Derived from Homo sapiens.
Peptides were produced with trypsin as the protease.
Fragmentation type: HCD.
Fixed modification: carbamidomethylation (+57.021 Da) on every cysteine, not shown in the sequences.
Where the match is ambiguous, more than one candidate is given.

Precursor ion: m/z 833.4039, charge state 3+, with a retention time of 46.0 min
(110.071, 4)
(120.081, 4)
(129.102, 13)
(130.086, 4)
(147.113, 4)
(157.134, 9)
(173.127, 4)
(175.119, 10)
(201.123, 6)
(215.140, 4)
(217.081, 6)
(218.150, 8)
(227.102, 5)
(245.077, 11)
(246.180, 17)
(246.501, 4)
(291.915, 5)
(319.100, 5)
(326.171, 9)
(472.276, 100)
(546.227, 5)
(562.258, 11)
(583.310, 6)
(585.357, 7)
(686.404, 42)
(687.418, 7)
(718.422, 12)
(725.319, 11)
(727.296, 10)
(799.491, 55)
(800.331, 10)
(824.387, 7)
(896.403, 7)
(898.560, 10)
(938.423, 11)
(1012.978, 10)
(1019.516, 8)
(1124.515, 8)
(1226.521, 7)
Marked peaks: y1 = 147.11, y2 = 246.18, y5 = 585.36, y6 = 686.40, y7 = 799.49, y8 = 898.56, b5 = 472.28, b9 = 896.40, b12 = 1226.52, b15^2 = 800.33, y1-H2O = 129.10, y1-NH3 = 130.09, b14-NH3^2 = 727.30, a2 = 157.13, LS-CO internal = 173.13, LS internal = 201.12, LT internal = 215.14, SE internal = 217.08, PE internal = 227.10, ED internal = 245.08, PEV internal = 326.17, imm. H = 110.07
What it could be:
1) ALSSLHGDDQDSEDEVLTIPEVK isolated at M+1 (prob. 0.90)
Modified residues: none | Monoisotopic mass: 2496.1868 Da | Intensity explained: 72% | Source protein: Cation-independent mannose-6-phosphate receptor (IGF2R, P11717) | Precursor neutral mass: 2497.190 Da (M+1 peak) | Order not shown by the fragments: A1-L5, H6-D9, Q10-S12, E13-E15, I19-E21